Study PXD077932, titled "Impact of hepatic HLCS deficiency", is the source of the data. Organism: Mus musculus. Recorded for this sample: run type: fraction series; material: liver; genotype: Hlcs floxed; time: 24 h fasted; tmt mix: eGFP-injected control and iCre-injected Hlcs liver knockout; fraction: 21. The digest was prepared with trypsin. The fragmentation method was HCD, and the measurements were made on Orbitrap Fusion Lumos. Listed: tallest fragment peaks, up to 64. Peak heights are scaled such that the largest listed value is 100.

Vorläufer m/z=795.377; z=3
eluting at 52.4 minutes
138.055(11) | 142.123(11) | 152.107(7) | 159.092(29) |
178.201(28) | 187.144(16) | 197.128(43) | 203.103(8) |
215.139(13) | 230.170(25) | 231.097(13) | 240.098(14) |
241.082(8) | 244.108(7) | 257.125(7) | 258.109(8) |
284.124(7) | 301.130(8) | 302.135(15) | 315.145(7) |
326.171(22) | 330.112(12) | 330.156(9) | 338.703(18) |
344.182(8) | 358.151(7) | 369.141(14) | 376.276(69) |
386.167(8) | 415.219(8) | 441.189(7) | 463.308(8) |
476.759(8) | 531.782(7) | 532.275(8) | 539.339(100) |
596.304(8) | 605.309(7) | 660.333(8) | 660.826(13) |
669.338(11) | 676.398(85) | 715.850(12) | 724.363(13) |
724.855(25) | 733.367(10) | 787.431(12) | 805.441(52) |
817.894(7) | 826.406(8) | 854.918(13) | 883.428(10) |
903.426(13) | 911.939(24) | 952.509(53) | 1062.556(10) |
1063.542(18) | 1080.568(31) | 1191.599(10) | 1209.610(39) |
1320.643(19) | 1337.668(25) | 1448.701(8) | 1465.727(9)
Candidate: LTEAM(ox)GGGWQQEQFEHYK(tmt), probability 99%
Modified residues: oxidation on M5 and a TMT 6/10/11-plex tag on K18; Chemical formula: C103[13C]4H155N26[15N]O33S; Matched intensity: 89%; Backbone bonds with an ion: 16 of 17; Species: Mus musculus; Precursor neutral mass: 2383.109 Da; Order taken from the database: L1-T2
Ion assignments: immonium W at 159.092, a2+ at 187.144, b2-H2O+ at 197.128, internal TE-CO at 203.103, b2+ at 215.139, cleaved tag at 230.170, internal TE at 231.097, internal QE-H2O at 240.098, internal GW at 244.108, internal QQ at 257.125, internal QE at 258.109, internal TEA-H2O at 284.124, internal HY at 301.130, internal TEA at 302.135, internal WQ at 315.145, b3-H2O+ at 326.171, y3++ at 338.703, b3+ at 344.182, internal GGGW at 358.151, y1+ at 376.276, internal QQE at 386.167, b4+ at 415.219, y5++ at 476.759, y6-H2O++ at 531.782, y6-NH3++ at 532.275, y2+ at 539.339, y7-H2O++ at 596.304, y7++ at 605.309, y8-H2O++ at 660.333, y8-NH3++ at 660.826, y8++ at 669.338, y3+ at 676.398, y9-H2O++ at 724.363, y9-NH3++ at 724.855, y9++ at 733.367, y4-H2O+ at 787.431, y4+ at 805.441, y10-NH3++ at 817.894, y10++ at 826.406, y11++ at 854.918, y12++ at 883.428, y13-NH3++ at 903.426, y13++ at 911.939, y5+ at 952.509, y6-H2O+ at 1062.556, y6-NH3+ at 1063.542, y6+ at 1080.568, y7-H2O+ at 1191.599, y7+ at 1209.610, y8-NH3+ at 1320.643, y8+ at 1337.668, y9-NH3+ at 1448.701, y9+ at 1465.727